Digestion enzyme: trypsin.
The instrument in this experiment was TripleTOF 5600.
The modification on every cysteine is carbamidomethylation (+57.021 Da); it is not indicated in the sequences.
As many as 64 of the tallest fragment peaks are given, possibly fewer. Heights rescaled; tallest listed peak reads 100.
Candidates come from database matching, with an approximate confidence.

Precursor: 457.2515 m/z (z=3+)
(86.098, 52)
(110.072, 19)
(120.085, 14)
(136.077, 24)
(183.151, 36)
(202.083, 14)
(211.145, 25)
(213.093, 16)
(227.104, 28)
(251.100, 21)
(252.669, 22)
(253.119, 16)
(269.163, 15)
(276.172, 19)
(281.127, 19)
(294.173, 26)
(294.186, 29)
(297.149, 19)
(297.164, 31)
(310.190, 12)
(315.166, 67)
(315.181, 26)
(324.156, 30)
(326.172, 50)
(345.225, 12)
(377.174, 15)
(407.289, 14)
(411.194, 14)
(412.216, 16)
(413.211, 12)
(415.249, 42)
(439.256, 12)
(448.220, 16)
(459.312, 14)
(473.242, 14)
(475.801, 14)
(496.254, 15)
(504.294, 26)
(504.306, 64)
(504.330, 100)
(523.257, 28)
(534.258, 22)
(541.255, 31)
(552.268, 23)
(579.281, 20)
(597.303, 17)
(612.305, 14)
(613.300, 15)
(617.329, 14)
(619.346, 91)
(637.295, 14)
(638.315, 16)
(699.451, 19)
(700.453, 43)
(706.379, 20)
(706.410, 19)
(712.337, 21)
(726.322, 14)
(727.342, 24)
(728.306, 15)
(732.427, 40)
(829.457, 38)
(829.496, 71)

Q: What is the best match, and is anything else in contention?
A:
#1 NSIPEPIDPLFK (confidence 99%)

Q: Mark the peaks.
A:
86.098 → immonium L/I
202.083 → b2
276.172 → y2-18
294.186 → y2
315.166 → b3
324.156 → internal PEP
326.172 → internal PID
412.216 → b4
415.249 → y7^2
439.256 → internal IDPL
473.242 → internal DPLF
523.257 → b5-18
541.255 → b5
552.268 → internal PEPID
619.346 → y5
638.315 → b6
732.427 → y6
829.496 → y7

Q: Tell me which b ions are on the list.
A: b2, b3, b4, b5 and b6.

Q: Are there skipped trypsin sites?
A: It has none.